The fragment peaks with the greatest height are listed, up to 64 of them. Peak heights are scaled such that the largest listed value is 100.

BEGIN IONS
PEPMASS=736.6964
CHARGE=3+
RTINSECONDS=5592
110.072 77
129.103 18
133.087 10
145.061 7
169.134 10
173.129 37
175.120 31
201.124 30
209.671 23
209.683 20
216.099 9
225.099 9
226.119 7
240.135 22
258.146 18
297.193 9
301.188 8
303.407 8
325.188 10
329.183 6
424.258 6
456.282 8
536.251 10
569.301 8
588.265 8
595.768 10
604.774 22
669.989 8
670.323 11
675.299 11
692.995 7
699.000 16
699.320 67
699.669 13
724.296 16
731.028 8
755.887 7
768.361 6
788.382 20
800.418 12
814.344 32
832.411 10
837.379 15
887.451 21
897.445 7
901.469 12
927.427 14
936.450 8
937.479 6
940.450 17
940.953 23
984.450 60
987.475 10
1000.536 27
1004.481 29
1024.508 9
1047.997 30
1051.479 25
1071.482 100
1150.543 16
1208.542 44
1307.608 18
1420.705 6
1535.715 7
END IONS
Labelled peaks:
| m/z | ion |
|---|---|
| 175.120 | y1 +R |
| 536.251 | y4 +TME |
| 699.320 | y5 +Y |
| 814.344 | y6 +D |
| 927.427 | y7 +L |
| 984.450 | y8 +G |
| 1071.482 | y9 +S |
| 1208.542 | y10 +H |
| 604.774 | y10 2+ |
| 1307.608 | y11 +V |
| 1420.705 | y12 +I |
| 1535.715 | y13 +D |
| 768.361 | y13 2+ |
| 832.411 | y14 2+ +K |
| 940.450 | y16 2+ +SE |
| 1004.481 | y18 2+ +GA |
| 669.989 | y18 3+ |
| 1047.997 | y19 2+ +S |
| 699.000 | y19 3+ |
| 201.124 | b2 +IS |
| 258.146 | b3 +G |
| 329.183 | b4 +A |
| 788.382 | b8 |
| 901.469 | b9 +I |
| 1000.536 | b10 +V |
| 569.301 | b11 2+ +H |
| 595.768 | y10-H2O 2+ |
| 240.135 | b3-H2O |
| 173.129 | a2 |
| 301.188 | a4 |
| 145.061 | internal SG |
| 216.099 | internal SGA |
| 225.099 | internal HS |
| 456.282 | internal KDIV |
| 110.072 | imm. H |
| 670.323 | y18 3+ iso1 |
| 940.953 | y16 2+ iso1 |
Candidate sequences:
- ISGASEKDIVHSGLDYTMER	0.99
Modified residues: none; Elemental formula: C93H150N26O34S; Bond coverage: 16 of 19; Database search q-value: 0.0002; Organism: Drosophila melanogaster; Precursor neutral mass: 2207.067 Da; Residues the ladder does not order: S5-E6, T17-E19

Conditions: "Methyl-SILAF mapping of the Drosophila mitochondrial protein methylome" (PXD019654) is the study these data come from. Derived from Drosophila melanogaster. The protease used was trypsin. Note that fragmentation was by HCD.